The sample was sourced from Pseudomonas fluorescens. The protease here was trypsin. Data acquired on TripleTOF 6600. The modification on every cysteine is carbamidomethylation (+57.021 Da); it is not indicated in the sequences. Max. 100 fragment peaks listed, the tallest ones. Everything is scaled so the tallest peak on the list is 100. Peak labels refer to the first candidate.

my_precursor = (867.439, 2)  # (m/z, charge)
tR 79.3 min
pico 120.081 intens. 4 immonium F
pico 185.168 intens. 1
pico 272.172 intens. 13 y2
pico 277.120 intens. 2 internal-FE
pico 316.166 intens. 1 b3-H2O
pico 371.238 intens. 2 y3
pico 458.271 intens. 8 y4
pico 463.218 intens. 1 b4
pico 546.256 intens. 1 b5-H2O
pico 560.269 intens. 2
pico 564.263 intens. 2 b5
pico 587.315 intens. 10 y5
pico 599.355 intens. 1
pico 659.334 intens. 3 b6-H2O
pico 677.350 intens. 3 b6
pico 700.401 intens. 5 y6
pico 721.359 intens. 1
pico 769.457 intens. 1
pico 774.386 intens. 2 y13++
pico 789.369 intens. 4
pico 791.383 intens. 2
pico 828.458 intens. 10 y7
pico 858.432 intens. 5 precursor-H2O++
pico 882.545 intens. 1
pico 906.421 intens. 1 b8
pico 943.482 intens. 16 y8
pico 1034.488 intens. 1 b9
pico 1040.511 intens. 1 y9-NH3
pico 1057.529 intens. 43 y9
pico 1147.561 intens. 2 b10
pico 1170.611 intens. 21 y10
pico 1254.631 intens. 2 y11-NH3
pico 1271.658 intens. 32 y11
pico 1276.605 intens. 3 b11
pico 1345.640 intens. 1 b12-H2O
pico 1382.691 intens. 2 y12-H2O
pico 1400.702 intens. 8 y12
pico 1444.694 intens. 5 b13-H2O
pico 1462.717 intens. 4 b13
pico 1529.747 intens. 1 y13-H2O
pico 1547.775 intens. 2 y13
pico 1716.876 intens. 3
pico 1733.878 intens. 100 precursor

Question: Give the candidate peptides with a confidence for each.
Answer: {"VSFETLNDQLESVPR": 0.99}

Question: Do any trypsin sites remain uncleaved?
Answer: It has none.

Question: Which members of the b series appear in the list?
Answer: b4, b5, b6, b8, b9, b10, b11 and b13.

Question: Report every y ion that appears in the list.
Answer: y2, y3, y4, y5, y6, y7, y8, y9, y10, y11, y12 and y13.